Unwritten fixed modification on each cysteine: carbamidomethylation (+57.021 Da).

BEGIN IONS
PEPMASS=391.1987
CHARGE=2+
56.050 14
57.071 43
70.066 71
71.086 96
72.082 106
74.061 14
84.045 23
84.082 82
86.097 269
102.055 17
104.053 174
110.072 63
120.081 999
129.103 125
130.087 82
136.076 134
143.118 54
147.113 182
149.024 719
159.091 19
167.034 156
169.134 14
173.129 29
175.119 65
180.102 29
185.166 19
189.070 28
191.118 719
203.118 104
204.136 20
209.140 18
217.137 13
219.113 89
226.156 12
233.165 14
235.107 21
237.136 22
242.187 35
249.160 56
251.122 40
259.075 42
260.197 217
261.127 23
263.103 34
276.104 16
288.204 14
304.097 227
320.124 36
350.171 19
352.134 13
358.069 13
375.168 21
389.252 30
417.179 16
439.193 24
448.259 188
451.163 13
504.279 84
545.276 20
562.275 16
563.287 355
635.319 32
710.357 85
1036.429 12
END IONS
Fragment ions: 84.08 -> imm K-NH3, 86.10 -> imm L/I, 104.05 -> imm M, 120.08 -> imm F, 129.10 -> y1-H2O, 130.09 -> y1-NH3, 147.11 -> y1, 189.07 -> internal-GM, 191.12 -> a2, 219.11 -> b2, 235.11 -> internal-FD-CO, 242.19 -> y2-H2O, 260.20 -> y2, 263.10 -> internal-FD, 304.10 -> internal-DGM, 320.12 -> internal-FDG, 417.18 -> internal-DGML, 448.26 -> y4, 451.16 -> internal-FDGM, 545.28 -> y5-H2O, 563.29 -> y5, 710.36 -> y6
Best match: AFDGMLK
Assignment confidence: confident
PTMs: none
Theoretical neutral mass: 780.3840 Da
Backbone bonds with an ion: 5 of 6
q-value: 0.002
Protein match: Signal recognition particle 54 kDa protein (SMACR_05070, A0A8S8ZRL2)
Protein positions: 27-33
Neutral mass: 780.383 Da

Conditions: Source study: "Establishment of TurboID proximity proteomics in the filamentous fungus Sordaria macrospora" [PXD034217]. Sample: Sordaria macrospora. Experimental condition: material: mycelium; medium: Sordaria Westergaard's medium with 50 nM biotin and 40 mg/L arginine; time: 4 days growth; treatment: biotin boost 10 µM, 30 min; extract: biotin affinity purification (Strep-Tactin). Digestion: trypsin. The instrument was Q Exactive HF. Fragments with a clear isotope pattern were recalculated as singly charged ions.